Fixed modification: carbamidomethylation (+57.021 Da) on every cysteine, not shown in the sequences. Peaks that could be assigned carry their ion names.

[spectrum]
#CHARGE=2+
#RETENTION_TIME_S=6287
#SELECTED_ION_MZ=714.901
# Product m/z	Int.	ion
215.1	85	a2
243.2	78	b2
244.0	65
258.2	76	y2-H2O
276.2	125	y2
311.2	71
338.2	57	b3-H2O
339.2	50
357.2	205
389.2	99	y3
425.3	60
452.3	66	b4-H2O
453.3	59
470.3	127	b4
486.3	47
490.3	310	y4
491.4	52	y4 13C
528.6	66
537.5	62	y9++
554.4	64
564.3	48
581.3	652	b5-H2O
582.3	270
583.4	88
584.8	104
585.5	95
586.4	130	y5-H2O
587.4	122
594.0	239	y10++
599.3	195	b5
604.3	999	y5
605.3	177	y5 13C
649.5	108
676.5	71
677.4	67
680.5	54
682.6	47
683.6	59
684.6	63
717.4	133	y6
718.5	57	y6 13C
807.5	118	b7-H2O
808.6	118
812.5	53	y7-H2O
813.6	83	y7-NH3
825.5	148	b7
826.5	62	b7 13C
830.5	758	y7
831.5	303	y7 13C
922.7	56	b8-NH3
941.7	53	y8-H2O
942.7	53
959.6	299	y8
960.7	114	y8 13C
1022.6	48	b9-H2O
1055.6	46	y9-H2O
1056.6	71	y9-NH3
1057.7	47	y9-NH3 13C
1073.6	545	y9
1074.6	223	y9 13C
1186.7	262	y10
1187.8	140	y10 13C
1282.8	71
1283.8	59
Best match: EIINELLNTLEK (99%)
Mods: none | Monoisotopic mass: 1427.7872 Da | Intensity explained: 77% | Bond coverage: 9 of 11 | Protein match: RAP domain-containing protein (mhp067, Q601Y4) | Protein positions: 401-412 | Measured neutral mass: 1427.787 Da | Order taken from the database: E1-I2, E11-K12

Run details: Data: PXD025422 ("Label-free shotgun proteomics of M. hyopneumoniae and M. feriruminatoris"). Organisms in this study: Mesomycoplasma hyopneumoniae 232 and Mycoplasma feriruminatoris. Sample conditions: strain: 232; material: cells; medium: Hayflick medium without glucose with 0.5% sodium pyruvate; time: 48 h growth. The sample was digested using trypsin. Instrument: LTQ Orbitrap Velos; fragmentation: CID. The fragment scans are low resolution (about ±0.5 m/z).